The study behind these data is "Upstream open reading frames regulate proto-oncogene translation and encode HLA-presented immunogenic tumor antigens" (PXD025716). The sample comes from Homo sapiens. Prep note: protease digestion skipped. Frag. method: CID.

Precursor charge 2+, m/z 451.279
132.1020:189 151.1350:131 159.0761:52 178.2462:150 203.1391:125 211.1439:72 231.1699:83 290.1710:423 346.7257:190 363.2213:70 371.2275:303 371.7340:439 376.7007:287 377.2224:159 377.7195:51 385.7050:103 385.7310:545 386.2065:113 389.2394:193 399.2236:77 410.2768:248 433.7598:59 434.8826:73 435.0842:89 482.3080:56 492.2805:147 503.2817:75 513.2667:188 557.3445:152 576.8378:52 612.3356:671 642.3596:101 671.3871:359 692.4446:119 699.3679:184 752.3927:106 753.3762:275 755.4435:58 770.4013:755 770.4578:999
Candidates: {"KPALFNVL": "99%"}
Monoisotopic mass: 900.5433 Da | Source protein: Pre-B-cell leukemia transcription factor 1 (PBX1, P40424) | Organism: Homo sapiens | Observed mass: 900.543 Da | Residues the ladder does not order: K1-L4
Marked peaks:
132.1020 → y1 +L
231.1699 → y2 +V
492.2805 → y4 +FN
410.2768 → b4
557.3445 → b5 +F
671.3871 → b6 +N
770.4578 → b7 +V
385.7310 → b7++
377.2224 → b7-NH3++
642.3596 → int. PALFNV